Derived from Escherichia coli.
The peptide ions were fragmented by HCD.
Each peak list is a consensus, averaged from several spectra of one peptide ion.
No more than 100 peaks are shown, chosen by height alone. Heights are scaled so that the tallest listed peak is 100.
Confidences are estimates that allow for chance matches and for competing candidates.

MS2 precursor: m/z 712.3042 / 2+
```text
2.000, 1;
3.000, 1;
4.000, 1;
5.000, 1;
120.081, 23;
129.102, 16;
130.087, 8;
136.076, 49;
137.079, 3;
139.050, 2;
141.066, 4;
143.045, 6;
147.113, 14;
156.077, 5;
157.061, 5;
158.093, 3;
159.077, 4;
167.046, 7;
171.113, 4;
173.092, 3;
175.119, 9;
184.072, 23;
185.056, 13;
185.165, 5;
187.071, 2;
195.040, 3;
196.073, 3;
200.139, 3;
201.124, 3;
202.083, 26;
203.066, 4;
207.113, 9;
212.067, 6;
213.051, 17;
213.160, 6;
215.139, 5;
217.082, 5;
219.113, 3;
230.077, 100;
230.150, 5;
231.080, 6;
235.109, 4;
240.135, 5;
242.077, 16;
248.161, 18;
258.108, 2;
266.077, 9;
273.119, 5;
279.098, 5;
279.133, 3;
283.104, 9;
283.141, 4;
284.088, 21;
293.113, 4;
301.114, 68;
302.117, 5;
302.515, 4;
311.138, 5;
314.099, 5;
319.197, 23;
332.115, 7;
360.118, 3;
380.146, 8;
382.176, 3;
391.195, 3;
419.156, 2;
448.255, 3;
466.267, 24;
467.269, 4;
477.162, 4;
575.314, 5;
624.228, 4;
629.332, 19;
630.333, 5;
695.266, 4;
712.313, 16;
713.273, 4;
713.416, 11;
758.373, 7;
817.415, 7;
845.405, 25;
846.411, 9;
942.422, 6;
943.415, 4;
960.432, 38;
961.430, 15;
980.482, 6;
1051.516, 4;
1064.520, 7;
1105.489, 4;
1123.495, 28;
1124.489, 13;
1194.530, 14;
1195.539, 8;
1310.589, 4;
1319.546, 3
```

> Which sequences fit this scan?
NDAYDSEYFATK [confident, 99%]

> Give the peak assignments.
147.113 y1; 248.161 y2; 319.197 y3; 466.267 y4; 629.332 y5; 758.373 y6; 845.405 y7; 960.432 y8; 1123.495 y9; 1194.530 y10; 230.077 b2; 301.114 b3; 129.102 y1-H2O; 130.087 y1-NH3; 230.150 y2-H2O; 448.255 y4-H2O; 942.422 y8-H2O; 1105.489 y9-H2O; 212.067 b2-H2O; 213.051 b2-NH3; 283.104 b3-H2O; 284.088 b3-NH3; 202.083 a2; 273.119 a3; 712.313 precursor 2+; 159.077 internal-DA-CO; 173.092 internal-AT; 185.056 internal-DS-H2O; 187.071 internal-DA; 203.066 internal-DS; 207.113 internal-AY-CO; 217.082 internal-SE; 219.113 internal-FA; 235.109 internal-AY; 279.098 internal-YD; 283.141 internal-YF-CO; 293.113 internal-EY; 311.138 internal-YF; 380.146 internal-SEY; 382.176 internal-YFA; 120.081 imm. F; 136.076 imm. Y; 137.079 imm. Y isotope; 231.080 b2 isotope; 302.117 b3 isotope; 467.269 y4 isotope; 630.333 y5 isotope; 846.411 y7 isotope; 943.415 y8-H2O isotope; 961.430 y8 isotope; 1124.489 y9 isotope; 1195.539 y10 isotope

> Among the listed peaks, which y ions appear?
y1, y2, y3, y4, y5, y6, y7, y8, y9 and y10.

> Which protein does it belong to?
Glycerol kinase (glpK, P0A6F3), residues 325 to 336.

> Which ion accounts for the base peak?
m/z 230.077 corresponds to b2, i.e. the first 2 residues (ND), charge 1+.

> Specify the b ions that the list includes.
b2 and b3.